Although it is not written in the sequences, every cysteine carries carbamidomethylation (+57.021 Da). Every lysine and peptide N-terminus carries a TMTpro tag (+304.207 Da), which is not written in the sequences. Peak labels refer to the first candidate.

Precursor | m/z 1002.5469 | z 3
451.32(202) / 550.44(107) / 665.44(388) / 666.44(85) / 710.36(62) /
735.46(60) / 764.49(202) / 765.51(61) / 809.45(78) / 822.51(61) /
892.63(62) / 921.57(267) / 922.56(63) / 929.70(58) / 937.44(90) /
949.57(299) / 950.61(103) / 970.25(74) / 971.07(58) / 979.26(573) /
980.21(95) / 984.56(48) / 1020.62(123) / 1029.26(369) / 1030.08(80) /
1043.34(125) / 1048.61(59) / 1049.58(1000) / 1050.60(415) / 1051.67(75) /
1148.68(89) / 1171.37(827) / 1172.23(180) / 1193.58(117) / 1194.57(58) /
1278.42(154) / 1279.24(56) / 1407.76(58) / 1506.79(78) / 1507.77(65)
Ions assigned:
* 451.32 = y(1) +K
* 550.44 = y(2) +V
* 665.44 = y(3) +D
* 764.49 = y(4) +V
* 892.63 = y(5) +Q
* 949.57 = y(6) +G
* 1020.62 = y(7) +A
* 1148.68 = y(8) +Q
* 979.26 = y(16)++
* 1043.34 = y(17)++ +Q
* 735.46 = b(4)
* 822.51 = b(5) +S
* 921.57 = b(6) +V
* 1049.58 = b(7) +Q
* 929.70 = b(15)++
* 1029.26 = b(17)++ +QA
* 1171.37 = b(20)++ +GQV
* 1278.42 = b(22)++ +DV
* 970.25 = y(16)-H2O++
* 984.56 = b(16)-H2O++
* 1048.61 = b(18)-H2O++
* 666.44 = y(3) isotope
* 765.51 = y(4) isotope
* 922.56 = b(6) isotope
* 950.61 = y(6) isotope
* 1050.60 = b(7) isotope
Matches: {"TTDLSVQPPSADLEVQAGQVDVK": "99%"}
Mods: only the fixed ones | Theoretical neutral mass: 3004.6214 Da | Explained intensity: 84% | Organism: Homo sapiens | Precursor neutral mass: 3004.619 Da

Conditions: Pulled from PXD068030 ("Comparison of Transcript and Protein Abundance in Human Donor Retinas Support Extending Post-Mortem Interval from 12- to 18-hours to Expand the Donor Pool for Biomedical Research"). Organism of origin: Homo sapiens. The sample: material: retina (macular punch inferior to fovea); mixed in multiplex: post-mortem interval 12 h and 18 h, 7 donors; fraction: high pH fraction 21% acetonitrile. The protein sample was treated with trypsin for digestion. The mass spectrometer used was Orbitrap Eclipse, with CID as the fragmentation method. Fragments were measured at unit resolution, so match them within 0.5 m/z.